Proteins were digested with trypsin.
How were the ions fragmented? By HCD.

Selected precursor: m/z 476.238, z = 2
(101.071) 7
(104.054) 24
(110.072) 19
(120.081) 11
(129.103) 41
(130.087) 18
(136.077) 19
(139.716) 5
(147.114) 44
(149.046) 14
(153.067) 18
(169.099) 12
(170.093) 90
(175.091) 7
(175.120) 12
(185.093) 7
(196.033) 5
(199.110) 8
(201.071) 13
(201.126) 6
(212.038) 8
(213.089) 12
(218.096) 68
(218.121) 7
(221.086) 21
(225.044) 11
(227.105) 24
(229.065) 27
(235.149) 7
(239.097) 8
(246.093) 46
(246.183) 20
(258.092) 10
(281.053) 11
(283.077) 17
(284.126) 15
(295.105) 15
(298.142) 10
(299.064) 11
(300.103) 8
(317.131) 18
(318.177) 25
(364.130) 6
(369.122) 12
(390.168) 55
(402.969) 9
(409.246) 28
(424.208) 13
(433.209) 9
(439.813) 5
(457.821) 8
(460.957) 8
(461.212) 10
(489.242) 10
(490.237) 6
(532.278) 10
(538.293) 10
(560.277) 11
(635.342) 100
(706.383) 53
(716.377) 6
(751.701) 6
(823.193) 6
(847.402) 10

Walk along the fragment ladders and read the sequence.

The precursor m/z of 476.238 at charge 2+ translates to a neutral mass of 950.461 Da.

Reading the y ions from the C-terminus, with water plus a proton (19.018) as the start:
y1 147.114: +128.096 = K
y2 246.183: +99.069 = V
y3 409.246: +163.063 = Y
y4 538.293: +129.047 = E
y5 635.342: +97.049 = P
y6 706.383: +71.041 = A
From the last y ion up to MH+: 245.09 = a gap consistent with M + N

The b ladder begins at 1.007 (a proton) and is read from the N-terminus:
b2 246.093: +245.086 = a gap consistent with M + N
b3 317.131: +71.038 = A

Combined: [gap 245.086]APEYVK. These steps give only the mass of each gap.

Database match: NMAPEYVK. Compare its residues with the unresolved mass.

The gap of 245.086 is NM, calculated 245.083.
The whole peptide comes to 950.453 Da, against 950.461 measured.

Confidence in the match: firm
Assignments: 635.342 is y5 | 218.096 is a2 | 390.168 is int(PEY) | 706.383 is y6 | 246.093 is b2 | 147.114 is y1 | 129.103 is y1-H2O | 409.246 is y3 | 229.065 is b2-NH3 | 318.177 is y5++ | 104.054 is immonium M | 227.105 is int(PE) | 246.183 is y2 | 136.077 is immonium Y | 317.131 is b3 | 130.087 is y1-NH3 | 169.099 is int(AP) | 298.142 is int(APE) | 538.293 is y4 | 199.110 is int(PE-CO) | 300.103 is b3-NH3